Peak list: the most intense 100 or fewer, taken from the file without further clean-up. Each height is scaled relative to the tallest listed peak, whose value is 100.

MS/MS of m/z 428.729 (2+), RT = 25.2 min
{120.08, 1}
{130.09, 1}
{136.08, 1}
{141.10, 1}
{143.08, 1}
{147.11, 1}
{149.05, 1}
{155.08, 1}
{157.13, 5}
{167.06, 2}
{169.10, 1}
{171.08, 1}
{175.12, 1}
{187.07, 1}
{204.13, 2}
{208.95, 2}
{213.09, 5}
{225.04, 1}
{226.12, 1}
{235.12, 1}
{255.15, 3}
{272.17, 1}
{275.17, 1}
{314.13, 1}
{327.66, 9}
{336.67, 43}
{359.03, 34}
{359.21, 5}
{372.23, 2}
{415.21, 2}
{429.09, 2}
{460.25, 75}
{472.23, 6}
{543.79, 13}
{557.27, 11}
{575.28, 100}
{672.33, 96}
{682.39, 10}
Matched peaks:
  175.12 y1+ +R
  272.17 y2+ +P
  359.21 y3+ +S
  460.25 y4+ +T
  575.28 y5+ +D
  672.33 y6+ +P
  336.67 y6++
  255.15 y2-NH3+
  557.27 y5-H2O+
  327.66 y6-H2O++
  157.13 a2+
  141.10 int AP-CO
  169.10 int AP
  213.09 int PD
  314.13 int PDT
Assignment: IAPDTSPR [confident]
Cleavages seen: 6 of 7 | Protein: S-formylglutathione hydrolase (ESD, P10768) | Location: 79-86 | Taxon: Homo sapiens | Measured neutral mass: 855.443 Da | Termini: one end was not made by the enzyme

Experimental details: The biological source of the sample is Homo sapiens. Recorded for this sample: clinical group: ovarian cancer metastasis; extract: ECM enrichment, urea solubilization, trypsin digest. Digestion: trypsin. The instrument used was Q Exactive.